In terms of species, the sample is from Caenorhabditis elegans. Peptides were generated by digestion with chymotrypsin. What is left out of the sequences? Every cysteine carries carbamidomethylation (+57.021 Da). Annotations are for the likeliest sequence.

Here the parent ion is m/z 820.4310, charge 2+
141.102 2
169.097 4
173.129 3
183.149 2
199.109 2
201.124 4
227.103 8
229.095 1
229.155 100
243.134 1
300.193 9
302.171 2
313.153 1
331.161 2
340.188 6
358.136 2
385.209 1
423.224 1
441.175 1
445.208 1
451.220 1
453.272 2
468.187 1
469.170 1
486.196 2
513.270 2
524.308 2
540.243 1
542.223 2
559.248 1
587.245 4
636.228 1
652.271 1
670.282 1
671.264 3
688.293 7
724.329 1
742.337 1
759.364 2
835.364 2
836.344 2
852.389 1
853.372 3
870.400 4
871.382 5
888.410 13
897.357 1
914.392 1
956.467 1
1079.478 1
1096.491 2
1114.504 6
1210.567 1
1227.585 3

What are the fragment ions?
229.155  y2 +PL
300.193  y3 +A
201.124  b2 +TV
302.171  b3 +T
759.364  b7
888.410  b8 +E
1114.504  b10 +PE
1227.585  b11 +L
385.209  b4-H2O
513.270  b5-H2O
742.337  b7-NH3
870.400  b8-H2O
871.382  b8-NH3
1096.491  b10-H2O
1210.567  b11-NH3
173.129  a2
141.102  int AP-CO
169.097  int AP
199.109  int EP-CO
227.103  int EP
229.095  int NN
243.134  int EL
313.153  int TTQ-H2O
331.161  int TTQ
340.188  int PEL
358.136  int NNE
445.208  int TTQN
453.272  int PELL
486.196  int QNNE
524.308  int PELLA

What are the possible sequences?
TVTTQNNEPELLAPL
Estimated confidence: 0.99
Also possible: none

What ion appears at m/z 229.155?
The signal at m/z 229.155 is annotated y2: the last 2 residues (PL), charge 1+.

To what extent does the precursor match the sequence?
Against the calculated m/z of 820.4305, the error is +0.6 ppm.

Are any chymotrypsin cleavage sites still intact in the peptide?
2; cleavage was missed after L11 and L12.

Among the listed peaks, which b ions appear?
b2, b3, b7, b8, b10 and b11.